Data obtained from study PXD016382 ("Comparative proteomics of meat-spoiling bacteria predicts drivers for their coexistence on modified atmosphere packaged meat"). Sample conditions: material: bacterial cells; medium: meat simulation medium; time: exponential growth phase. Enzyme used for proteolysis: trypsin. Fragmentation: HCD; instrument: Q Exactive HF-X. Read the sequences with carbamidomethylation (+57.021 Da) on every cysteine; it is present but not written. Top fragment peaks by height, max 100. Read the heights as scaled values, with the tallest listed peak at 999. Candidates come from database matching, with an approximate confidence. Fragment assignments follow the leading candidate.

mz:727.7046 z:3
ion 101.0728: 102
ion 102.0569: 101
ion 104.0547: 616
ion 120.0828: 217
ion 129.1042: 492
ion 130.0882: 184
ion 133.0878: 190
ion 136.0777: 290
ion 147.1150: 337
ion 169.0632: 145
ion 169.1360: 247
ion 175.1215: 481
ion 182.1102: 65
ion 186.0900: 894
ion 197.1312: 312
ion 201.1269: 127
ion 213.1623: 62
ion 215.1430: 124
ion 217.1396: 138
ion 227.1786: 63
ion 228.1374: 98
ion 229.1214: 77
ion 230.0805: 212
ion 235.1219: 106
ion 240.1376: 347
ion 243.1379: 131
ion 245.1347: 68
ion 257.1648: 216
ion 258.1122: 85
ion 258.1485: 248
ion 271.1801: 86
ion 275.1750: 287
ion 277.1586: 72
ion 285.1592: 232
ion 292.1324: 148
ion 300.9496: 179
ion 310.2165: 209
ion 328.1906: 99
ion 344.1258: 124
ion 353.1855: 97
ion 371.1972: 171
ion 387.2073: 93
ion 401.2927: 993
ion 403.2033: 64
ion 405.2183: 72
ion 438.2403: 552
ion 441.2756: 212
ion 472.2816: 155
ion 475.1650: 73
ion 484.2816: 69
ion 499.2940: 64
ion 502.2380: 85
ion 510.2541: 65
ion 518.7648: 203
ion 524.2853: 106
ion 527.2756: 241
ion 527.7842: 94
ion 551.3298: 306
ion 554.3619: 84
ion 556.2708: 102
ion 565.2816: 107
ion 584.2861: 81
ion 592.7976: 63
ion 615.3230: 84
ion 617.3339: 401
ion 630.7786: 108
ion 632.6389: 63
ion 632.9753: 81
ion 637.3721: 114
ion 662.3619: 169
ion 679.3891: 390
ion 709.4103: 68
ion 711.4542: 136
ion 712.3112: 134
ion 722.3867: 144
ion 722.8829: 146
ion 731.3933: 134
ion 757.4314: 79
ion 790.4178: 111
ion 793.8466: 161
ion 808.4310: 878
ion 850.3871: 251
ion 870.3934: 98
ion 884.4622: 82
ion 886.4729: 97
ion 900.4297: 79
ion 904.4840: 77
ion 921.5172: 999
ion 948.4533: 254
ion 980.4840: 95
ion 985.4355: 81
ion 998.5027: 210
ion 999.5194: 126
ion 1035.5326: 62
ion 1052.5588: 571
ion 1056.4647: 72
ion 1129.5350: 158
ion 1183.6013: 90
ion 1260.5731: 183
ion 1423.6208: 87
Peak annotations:
y1 +K: 147.1150
y2 +Q: 275.1750
y3 +Y: 438.2403
y4 +L: 551.3298
y5 +Q: 679.3891
y6 +E: 808.4310
y7 +L: 921.5172
y8 +M: 1052.5588
y9 +M: 1183.6013
b2 +EK: 258.1485
b8: 884.4622
b9 +N: 998.5027
b10^2+ +M: 565.2816
y1-H2O: 129.1042
y1-NH3: 130.0882
y2-H2O: 257.1648
y5-NH3: 662.3619
y6-H2O: 790.4178
y7-NH3: 904.4840
y8-NH3: 1035.5326
b2-H2O: 240.1376
b5-H2O: 524.2853
b6-H2O: 637.3721
b9-H2O: 980.4840
b10-H2O^2+: 556.2708
a1: 102.0569
int(LE-CO): 215.1430
int(ML-CO): 217.1396
int(LL): 227.1786
int(LN): 228.1374
int(ND): 230.0805
int(LE): 243.1379
int(ML): 245.1347
int(EQ): 258.1122
int(LY): 277.1586
int(NGL): 285.1592
int(YQ): 292.1324
int(NDN): 344.1258
int(LEQ-H2O): 353.1855
int(LEQ): 371.1972
int(QLY): 405.2183
int(NDNM): 475.1650
int(LEQL): 484.2816
int(MLEQ): 502.2380
immonium Q: 101.0728
immonium M: 104.0547
immonium Y: 136.0777
ID: EKNGLLNDNMMLEQLYQK [confident, 99%]
Formula: C93H153N25O31S2
Calculated mass: 2180.0606 Da
Precursor mass error: +14.4 ppm
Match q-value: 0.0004
Residues whose order the peaks leave open: E1-K2, N3-D8